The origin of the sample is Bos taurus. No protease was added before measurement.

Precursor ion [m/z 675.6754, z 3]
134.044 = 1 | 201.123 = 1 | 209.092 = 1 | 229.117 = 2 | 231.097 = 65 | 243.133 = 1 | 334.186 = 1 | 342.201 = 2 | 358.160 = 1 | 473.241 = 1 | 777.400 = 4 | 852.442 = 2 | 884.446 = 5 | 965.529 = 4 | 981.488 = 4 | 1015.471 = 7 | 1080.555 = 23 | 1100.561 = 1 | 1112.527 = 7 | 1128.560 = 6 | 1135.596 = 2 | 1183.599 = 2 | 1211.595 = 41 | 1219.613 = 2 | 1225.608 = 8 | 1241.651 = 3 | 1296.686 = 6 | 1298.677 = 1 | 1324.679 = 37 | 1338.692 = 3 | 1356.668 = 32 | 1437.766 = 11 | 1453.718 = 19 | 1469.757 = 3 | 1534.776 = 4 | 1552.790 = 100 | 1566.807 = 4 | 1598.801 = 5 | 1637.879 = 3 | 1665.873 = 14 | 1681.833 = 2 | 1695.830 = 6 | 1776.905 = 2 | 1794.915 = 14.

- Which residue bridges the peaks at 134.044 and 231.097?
  Observed 97.053, residue mass 97.053, matched to proline (P).

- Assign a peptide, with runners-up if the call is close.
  {"VPHYRQALDMILDLEPD": "99%"}

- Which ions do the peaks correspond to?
  134.044	y1
231.097	y2
334.186	b3
852.442	b7
965.529	b8
1080.555	b9
1211.595	b10
1324.679	b11
1437.766	b12
1552.790	b13
1665.873	b14
1794.915	b15
1534.776	b13-H2O
1776.905	b15-H2O
1183.599	a10
1296.686	a11
1637.879	a14
201.123	int. LD-CO
229.117	int. LD
243.133	int. LE
342.201	int. ILD
358.160	int. DLE
473.241	int. LDMI

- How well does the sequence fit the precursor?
  By calculation the m/z is 675.6752, which means an error of +0.3 ppm.